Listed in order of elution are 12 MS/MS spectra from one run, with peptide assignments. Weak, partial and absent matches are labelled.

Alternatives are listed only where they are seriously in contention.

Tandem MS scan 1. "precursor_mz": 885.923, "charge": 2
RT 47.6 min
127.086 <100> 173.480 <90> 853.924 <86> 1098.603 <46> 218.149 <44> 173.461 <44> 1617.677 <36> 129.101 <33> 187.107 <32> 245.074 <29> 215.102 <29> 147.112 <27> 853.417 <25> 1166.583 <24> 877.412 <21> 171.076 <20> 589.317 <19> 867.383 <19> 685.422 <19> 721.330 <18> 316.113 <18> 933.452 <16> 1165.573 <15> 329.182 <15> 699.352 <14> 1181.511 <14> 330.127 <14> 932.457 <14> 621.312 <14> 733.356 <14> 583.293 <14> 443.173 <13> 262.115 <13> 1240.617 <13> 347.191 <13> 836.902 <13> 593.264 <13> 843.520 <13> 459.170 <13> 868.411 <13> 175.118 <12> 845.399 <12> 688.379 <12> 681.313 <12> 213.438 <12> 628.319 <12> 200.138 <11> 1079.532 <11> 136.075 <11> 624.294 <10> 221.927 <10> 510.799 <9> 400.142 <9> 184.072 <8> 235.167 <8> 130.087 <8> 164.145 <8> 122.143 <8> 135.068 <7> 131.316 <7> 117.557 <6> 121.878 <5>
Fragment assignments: {"853.92": "precursor-CH4SO^2 13C", "218.15": "y2", "129.10": "y1-H2O", "187.11": "a2", "215.10": "b2", "147.11": "y1", "853.42": "precursor-CH4SO^2", "589.32": "y5", "316.11": "internal DEA", "329.18": "y3-H2O", "1181.51": "b10", "330.13": "b3", "1240.62": "y10", "347.19": "y3", "459.17": "b4", "688.38": "y6", "200.14": "y2-H2O", "136.08": "imm Y", "130.09": "y1-NH3"}
ID: DVDEAYM[Oxidation]NKVELEAK via the M+1 peak
Probability correct: 99%
Residues whose order the peaks leave open: D1-V2, Y6-K9, E11-L12

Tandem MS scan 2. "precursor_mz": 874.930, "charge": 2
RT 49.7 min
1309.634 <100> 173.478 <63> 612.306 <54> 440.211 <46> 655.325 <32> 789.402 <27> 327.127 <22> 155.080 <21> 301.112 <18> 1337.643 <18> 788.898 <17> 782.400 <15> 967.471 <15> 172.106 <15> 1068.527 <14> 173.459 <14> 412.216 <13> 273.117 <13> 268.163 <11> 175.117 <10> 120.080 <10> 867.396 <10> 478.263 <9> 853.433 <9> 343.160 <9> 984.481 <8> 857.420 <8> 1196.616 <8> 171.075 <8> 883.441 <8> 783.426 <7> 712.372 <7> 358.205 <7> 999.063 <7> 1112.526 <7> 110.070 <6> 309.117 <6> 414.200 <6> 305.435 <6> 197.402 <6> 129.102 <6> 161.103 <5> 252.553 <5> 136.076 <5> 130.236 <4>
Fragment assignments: {"1309.63": "y14", "612.31": "y6", "440.21": "b5", "655.33": "y14^2", "789.40": "y17^2 13C", "327.13": "b4", "155.08": "internal PG", "788.90": "y17^2", "782.40": "y8", "967.47": "y10", "1068.53": "y11", "412.22": "a5", "268.16": "internal PGL", "175.12": "y1", "853.43": "y9", "343.16": "internal P[Oxidation]GAT", "1196.62": "y13", "171.08": "internal P[Oxidation]G", "309.12": "b4-H2O"}
ID: GDPGLP[Oxidation]GATNAGLP[Oxidation]GPP[Oxidation]GR
Probability correct: 35%
Other contenders: none of these [65%]

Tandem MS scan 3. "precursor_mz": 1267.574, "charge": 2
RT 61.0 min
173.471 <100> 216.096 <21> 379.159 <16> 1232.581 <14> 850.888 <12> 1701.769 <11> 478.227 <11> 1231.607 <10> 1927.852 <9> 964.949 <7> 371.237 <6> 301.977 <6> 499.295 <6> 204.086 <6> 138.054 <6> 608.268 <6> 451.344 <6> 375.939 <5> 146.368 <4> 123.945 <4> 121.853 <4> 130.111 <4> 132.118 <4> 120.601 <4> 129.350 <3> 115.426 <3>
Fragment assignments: {"216.10": "b2", "379.16": "b3", "850.89": "y14^2", "478.23": "b4", "371.24": "y3", "499.30": "y4"}
ID: SQYVEPEPENEPEYEDVQPVR via the M+1 peak
Probability correct: 85%
Other contenders: none of these [15%]
Residues whose order the peaks leave open: S1-Q2, E5-E7, P8-V17, P19-R21

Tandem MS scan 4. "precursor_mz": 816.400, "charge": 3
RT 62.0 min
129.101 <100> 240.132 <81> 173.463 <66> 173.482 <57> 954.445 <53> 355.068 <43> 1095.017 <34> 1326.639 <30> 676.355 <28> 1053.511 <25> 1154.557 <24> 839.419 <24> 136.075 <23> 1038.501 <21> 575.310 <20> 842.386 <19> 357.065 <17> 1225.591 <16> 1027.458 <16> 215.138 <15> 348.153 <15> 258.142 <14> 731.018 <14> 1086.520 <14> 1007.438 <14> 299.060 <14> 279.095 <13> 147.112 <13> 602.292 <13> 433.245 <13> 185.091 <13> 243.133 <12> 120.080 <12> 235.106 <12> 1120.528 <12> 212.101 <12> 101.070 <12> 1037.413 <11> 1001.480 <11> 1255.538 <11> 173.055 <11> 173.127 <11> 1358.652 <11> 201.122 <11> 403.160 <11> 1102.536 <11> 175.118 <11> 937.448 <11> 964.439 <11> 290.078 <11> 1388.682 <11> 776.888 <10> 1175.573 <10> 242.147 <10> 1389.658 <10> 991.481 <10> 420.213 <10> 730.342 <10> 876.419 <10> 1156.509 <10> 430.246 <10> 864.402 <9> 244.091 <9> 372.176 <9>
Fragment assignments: {"129.10": "y1-H2O", "240.13": "b2-H2O", "954.45": "y8", "1095.02": "y19^2", "1326.64": "y12", "676.36": "y6", "1053.51": "y9", "1154.56": "y10", "839.42": "y7", "136.08": "imm Y", "575.31": "y5", "1225.59": "y11", "348.15": "internal PSY", "258.14": "b2", "1007.44": "b8", "147.11": "y1", "1120.53": "b9", "101.07": "imm Q", "403.16": "internal IC[Carbamidomethyl]E", "420.21": "y7^2", "730.34": "y19^3"}
ID: EKPSYIC[Carbamidomethyl]EITATVDYTGDKQK via the M+1 peak
Probability correct: 99%
From protein: MABP domain-containing protein (ROHU_029279, A0A498M030); Protein's organism: Labeo rohita; Residues whose order the peaks leave open: E1-K2, P3-E8, G17-Q20

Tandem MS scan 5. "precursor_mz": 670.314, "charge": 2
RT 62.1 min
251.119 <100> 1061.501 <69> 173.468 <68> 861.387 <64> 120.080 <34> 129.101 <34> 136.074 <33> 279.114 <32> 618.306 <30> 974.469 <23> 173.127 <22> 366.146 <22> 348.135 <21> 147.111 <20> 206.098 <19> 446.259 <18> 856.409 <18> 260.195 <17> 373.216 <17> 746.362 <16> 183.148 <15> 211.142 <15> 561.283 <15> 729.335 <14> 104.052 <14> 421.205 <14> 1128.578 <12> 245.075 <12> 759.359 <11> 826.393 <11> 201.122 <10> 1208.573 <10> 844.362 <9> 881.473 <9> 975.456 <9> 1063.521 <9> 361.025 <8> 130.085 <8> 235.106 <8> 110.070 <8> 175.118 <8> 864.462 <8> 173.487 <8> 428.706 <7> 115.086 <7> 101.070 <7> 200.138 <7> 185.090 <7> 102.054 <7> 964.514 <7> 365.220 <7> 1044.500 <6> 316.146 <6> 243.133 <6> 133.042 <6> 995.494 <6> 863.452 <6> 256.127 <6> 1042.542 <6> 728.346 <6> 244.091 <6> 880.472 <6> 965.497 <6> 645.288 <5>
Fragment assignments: {"251.12": "a2", "1061.50": "y10", "861.39": "y8", "120.08": "imm F", "129.10": "y1-H2O", "279.11": "b2", "618.31": "y6", "974.47": "y9", "173.13": "internal SI-CO", "366.15": "b3", "348.14": "b3-H2O", "147.11": "y1", "446.26": "y4", "260.20": "y2", "746.36": "y7", "561.28": "y5", "729.34": "y7-NH3", "104.05": "imm M", "201.12": "internal SI", "1208.57": "y11", "844.36": "y8-NH3", "130.09": "y1-NH3", "235.11": "internal FS", "101.07": "imm Q", "102.05": "imm E", "316.15": "internal SID", "243.13": "internal EI", "728.35": "y7-H2O", "244.09": "internal DQ"}
ID: MFSIDQGN[Deamidated]GEIK
Probability correct: 99%
Residues whose order the peaks leave open: G9-E10

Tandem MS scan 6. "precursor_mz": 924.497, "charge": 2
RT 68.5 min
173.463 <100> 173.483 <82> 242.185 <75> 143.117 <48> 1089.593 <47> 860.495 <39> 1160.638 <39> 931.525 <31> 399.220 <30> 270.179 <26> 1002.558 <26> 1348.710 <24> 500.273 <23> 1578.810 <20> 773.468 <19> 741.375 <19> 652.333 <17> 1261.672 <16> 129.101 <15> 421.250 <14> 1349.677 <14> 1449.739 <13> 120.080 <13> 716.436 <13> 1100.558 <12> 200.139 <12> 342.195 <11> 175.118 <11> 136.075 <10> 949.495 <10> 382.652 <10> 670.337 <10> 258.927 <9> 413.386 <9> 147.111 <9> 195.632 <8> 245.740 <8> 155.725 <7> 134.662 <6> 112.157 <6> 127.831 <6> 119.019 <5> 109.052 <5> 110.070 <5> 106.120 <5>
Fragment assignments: {"242.19": "a2", "143.12": "a1", "1089.59": "y11", "860.50": "y8", "1160.64": "y12", "931.53": "y9", "399.22": "b3", "270.18": "b2", "1002.56": "y10", "1348.71": "y14", "500.27": "b4", "1578.81": "y16", "773.47": "y7", "741.38": "b7-H2O", "1261.67": "y13", "421.25": "y3", "1449.74": "y15", "120.08": "imm F", "716.44": "y6", "175.12": "y1", "670.34": "b6-H2O"}
ID: [Carbamidomethyl]-LVETSTASAASGPVVFVR
Probability correct: 65%
Other contenders: none of these [35%]

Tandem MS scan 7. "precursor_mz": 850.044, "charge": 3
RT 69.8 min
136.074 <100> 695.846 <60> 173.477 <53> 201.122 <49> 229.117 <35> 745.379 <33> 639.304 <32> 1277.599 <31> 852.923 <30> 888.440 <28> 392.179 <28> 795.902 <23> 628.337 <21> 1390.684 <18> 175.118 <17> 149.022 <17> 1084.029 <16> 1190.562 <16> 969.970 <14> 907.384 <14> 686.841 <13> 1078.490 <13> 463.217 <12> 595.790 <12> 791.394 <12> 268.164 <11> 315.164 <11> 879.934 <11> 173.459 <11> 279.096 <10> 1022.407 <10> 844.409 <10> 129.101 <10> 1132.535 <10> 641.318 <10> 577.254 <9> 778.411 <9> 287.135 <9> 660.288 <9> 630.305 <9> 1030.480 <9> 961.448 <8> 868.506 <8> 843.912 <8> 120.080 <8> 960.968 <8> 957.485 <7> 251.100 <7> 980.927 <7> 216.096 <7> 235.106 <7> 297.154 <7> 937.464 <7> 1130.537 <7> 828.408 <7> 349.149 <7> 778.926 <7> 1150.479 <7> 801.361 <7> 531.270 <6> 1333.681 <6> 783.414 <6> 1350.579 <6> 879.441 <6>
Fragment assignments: {"136.07": "imm Y", "175.12": "y1", "907.38": "y8", "1078.49": "y19^2", "315.16": "internal NSL", "279.10": "b2", "1022.41": "y9", "577.25": "y5", "287.14": "y2-NH3", "251.10": "a2", "297.15": "internal NSL-H2O", "1150.48": "y10", "1350.58": "y12"}
ID: YDNPVC[Carbamidomethyl]VVHNSLQN[Deamidated]GSWGSEER
Probability correct: 90%
Residues whose order the peaks leave open: Y1-D2, P4-N10, S11-L12, G15-W17, G18-E21

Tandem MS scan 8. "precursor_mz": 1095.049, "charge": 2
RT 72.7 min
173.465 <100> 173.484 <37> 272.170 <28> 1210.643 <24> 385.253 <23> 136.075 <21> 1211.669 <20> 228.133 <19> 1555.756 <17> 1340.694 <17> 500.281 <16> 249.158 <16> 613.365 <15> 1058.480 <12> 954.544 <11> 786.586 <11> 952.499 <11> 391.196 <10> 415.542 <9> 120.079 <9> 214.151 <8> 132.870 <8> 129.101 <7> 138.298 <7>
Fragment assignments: {"272.17": "y2", "1210.64": "y11", "385.25": "y3", "136.08": "imm Y", "228.13": "b2", "1555.76": "y14", "500.28": "y4", "613.37": "y5", "954.54": "y8", "391.20": "b3"}
ID: VQYELSEEGAQQNVIDLPR via the M+1 peak
Probability correct: 99%
Residues whose order the peaks leave open: V1-Q2, E4-L5, S6-E8, G9-Q11, Q12-V14, P18-R19

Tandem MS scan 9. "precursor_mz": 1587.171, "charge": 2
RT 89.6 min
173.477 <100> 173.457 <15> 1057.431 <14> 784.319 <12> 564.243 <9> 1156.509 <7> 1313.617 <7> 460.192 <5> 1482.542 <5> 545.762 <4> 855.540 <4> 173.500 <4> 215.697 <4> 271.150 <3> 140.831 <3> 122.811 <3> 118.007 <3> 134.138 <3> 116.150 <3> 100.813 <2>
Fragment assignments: {"1057.43": "y9", "784.32": "y7", "564.24": "y5", "1156.51": "y10"}
ID: DSC[Carbamidomethyl]QGDSGGPVVC[Carbamidomethyl]N[Deamidated]GELQGVVSWGYGC[Carbamidomethyl]AEK
Probability correct: 50%
Other contenders: DSC[Carbamidomethyl]QGDSGGPVVC[Carbamidomethyl]NGELQGVVSWGYGC[Carbamidomethyl]AEK via the M+1 peak [5%]; none of these [45%]
A deamidated peptide is hard to tell from a heavier isotope of the unmodified one.

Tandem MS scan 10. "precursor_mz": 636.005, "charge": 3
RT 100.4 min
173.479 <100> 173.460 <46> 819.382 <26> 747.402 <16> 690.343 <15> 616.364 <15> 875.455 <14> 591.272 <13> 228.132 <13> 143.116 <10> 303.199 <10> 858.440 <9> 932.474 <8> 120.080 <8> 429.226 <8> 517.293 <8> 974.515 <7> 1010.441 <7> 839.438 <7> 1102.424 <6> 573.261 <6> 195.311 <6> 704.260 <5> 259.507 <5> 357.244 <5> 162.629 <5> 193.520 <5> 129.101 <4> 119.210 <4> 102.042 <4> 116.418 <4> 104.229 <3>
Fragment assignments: {"819.38": "b7", "747.40": "y7", "690.34": "b6", "616.36": "y6", "875.46": "y8", "591.27": "b5", "228.13": "b2", "143.12": "a1", "303.20": "y3", "858.44": "y8-NH3", "932.47": "b8", "120.08": "imm F", "429.23": "y8-H2O^2", "517.29": "y5", "974.52": "y9", "573.26": "b5-H2O", "129.10": "y1-H2O"}
ID: [Carbamidomethyl]-LGFSEVELVQMVVDGVK
Probability correct: 75%
Other contenders: none of these [25%]

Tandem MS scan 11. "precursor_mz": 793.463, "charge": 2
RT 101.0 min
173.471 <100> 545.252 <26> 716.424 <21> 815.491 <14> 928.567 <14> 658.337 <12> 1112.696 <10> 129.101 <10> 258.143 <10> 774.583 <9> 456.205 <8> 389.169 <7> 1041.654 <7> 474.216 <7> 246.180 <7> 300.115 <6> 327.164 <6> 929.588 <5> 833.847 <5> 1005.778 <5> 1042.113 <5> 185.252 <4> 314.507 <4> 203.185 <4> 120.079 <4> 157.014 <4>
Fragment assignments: {"545.25": "b5", "716.42": "y6", "815.49": "y7", "928.57": "y8", "658.34": "b6", "1112.70": "y10", "129.10": "a1", "258.14": "b2", "456.21": "b4-H2O", "1041.65": "y9", "474.22": "b4", "246.18": "y2", "327.16": "b3-H2O"}
ID: [Carbamyl]-ITSEALLVTQQLVK
Probability correct: 90%
Residues whose order the peaks leave open: I1-T2, S3-E4, T9-L12, V13-K14

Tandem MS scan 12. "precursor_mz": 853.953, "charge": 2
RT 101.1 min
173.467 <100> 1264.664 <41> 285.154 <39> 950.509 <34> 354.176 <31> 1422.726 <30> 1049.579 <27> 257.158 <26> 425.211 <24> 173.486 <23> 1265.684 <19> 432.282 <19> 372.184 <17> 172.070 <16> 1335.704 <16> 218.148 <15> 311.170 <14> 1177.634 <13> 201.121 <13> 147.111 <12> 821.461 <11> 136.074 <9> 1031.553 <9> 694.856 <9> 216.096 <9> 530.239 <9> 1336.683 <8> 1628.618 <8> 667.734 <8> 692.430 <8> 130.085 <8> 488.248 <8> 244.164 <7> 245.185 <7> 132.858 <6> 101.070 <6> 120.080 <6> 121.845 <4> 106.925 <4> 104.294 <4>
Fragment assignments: {"1264.66": "y11", "285.15": "b3", "950.51": "y8", "354.18": "b4-H2O", "1422.73": "y13", "1049.58": "y9", "257.16": "a3", "425.21": "b5-H2O", "432.28": "y4", "372.18": "b4", "172.07": "b2", "1335.70": "y12", "218.15": "y2", "1177.63": "y10", "201.12": "y2-NH3", "147.11": "y1", "821.46": "y7", "216.10": "internal SQ", "692.43": "y6", "130.09": "y1-NH3", "101.07": "imm Q", "120.08": "imm F"}
ID: [Carbamyl]-AGLSASQVEEFLTLAK
Probability correct: 85%
Other contenders: none of these [15%]
From protein: Glutathione S-transferase kappa (ROHU_016791, A0A498NIZ5); Protein's organism: Labeo rohita; Residues whose order the peaks leave open: A1-G2, F11-L12, T13-L14

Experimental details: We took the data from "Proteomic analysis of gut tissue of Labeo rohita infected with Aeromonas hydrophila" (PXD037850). The sample was sourced from Labeo rohita. The sample: material: intestine tissue; treatment: vehicle (PBS injection); time: 48 hours post infection. The peptides result from digestion with trypsin. Mass spectrometer Orbitrap Fusion, fragmentation HCD.